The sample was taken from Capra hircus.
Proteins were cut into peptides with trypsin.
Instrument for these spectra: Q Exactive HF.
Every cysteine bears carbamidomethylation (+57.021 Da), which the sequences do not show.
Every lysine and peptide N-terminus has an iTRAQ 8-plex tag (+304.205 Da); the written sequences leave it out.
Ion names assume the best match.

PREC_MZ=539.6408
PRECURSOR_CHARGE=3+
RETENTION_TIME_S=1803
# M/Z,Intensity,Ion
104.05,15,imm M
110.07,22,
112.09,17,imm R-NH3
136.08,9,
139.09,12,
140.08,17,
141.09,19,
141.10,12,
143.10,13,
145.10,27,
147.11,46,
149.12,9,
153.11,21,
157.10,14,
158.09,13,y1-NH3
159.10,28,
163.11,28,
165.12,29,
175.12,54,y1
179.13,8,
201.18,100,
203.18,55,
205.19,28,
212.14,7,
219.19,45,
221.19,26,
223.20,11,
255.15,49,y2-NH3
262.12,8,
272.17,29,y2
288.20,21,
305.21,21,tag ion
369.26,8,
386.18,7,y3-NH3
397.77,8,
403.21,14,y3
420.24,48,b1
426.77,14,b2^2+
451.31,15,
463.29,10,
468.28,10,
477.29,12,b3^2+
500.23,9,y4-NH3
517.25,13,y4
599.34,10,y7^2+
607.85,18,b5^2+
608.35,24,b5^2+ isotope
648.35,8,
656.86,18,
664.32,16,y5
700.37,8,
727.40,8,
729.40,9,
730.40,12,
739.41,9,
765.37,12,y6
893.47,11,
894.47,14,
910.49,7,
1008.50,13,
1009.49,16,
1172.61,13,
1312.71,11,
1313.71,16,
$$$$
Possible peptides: {"DKTFNMPR": "very strong, 99%"}
Mods: only the fixed ones; Calculated mass: 1615.8966 Da; Error: +2.5 ppm; Cleavages seen: 7 of 7; Species: Capra hircus; Measured neutral mass: 1615.901 Da; Order taken from the database: none